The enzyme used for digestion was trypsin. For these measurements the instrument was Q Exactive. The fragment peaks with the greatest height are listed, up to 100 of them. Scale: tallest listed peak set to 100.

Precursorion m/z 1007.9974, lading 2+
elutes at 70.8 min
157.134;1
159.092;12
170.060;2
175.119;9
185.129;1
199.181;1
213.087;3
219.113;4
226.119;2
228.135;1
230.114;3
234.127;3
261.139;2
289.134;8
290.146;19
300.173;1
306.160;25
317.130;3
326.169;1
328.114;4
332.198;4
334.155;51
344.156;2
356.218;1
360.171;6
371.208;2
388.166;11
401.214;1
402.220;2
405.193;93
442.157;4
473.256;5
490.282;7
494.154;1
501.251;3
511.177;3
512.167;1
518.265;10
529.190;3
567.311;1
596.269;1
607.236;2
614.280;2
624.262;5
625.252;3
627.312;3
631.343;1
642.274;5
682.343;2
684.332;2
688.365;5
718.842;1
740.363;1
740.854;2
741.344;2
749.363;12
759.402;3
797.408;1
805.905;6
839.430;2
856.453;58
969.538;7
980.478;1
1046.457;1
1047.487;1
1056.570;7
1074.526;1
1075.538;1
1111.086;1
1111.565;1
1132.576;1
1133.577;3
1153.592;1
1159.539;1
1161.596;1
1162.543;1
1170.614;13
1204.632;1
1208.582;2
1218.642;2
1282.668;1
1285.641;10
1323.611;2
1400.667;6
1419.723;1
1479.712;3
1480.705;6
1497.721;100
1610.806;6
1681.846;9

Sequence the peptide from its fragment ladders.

The precursor appears at m/z 1007.9974 with charge 2+; its neutral mass is 2013.980 Da.

The y series is read from the C-terminus and starts from water plus a proton (19.018):
y1 175.119: +156.101 = R
y2 290.146: +115.027 = D
y 631.343: +341.197 = residues left unassigned
y 688.365: +57.022 = G
y 759.402: +71.037 = A
y 856.453: +97.051 = P
y 969.538: +113.085 = L/I
y 1056.570: +87.032 = S
y 1170.614: +114.044 = N
y 1285.641: +115.027 = D
y 1400.667: +115.026 = D
y 1681.846: +281.179 = residues left unassigned
What is left from the last y ion to MH+: 333.14 = a gap, perhaps F + W

Start at 1.007 (a proton) and follow the b series from the N-terminus:
b2 334.155: +333.148 = a gap, perhaps F + W
b3 405.193: +71.038 = A
b 1046.457: +641.264 = residues left unassigned
b 1159.539: +113.082 = L/I

Across the two ladders, b 405.193 to the complement of y 1400.667: 210.13 = a gap, perhaps L/I + P

Reading, N- to C-terminus: [333.148 Da]A[210.13 Da]DDNSLPAG[341.197 Da]DR (unresolved stretches are given as masses). Mass does not tell L from I, so L stands for either.

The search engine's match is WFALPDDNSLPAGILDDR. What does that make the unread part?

333.148 = WF (calculated 333.148)
210.13 = LP (calculated 210.137)
341.197 = ILD (calculated 341.195)
Peptide mass: 2013.980 Da (calculated).

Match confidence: confident
Fragment annotation: int(AL-CO) = 157.134, immonium W = 159.092, y1 = 175.119, int(AL) = 185.129, int(PD) = 213.087, int(FA) = 219.113, int(PAG) = 226.119, y2 = 290.146, a2 = 306.160, int(LPD) = 326.169, int(PDD) = 328.114, int(FAL) = 332.198, b2 = 334.155, b3 = 405.193, int(PDDN) = 442.157, int(PDDNS) = 529.190, int(PAGILD) = 567.311, y5 = 631.343, int(PDDNSL) = 642.274, y6 = 688.365, y14-H2O++ = 740.363, y14-NH3++ = 740.854, y14-NH3++ 13C = 741.344, y14++ = 749.363, y7 = 759.402, y15++ = 805.905, y8-NH3 = 839.430, y8 = 856.453, y9 = 969.538, b9 = 1046.457, y10 = 1056.570, y11-NH3 = 1153.592, b10 = 1159.539, y11 = 1170.614, y12 = 1285.641, y13 = 1400.667, b14-NH3 = 1480.705, y16 = 1681.846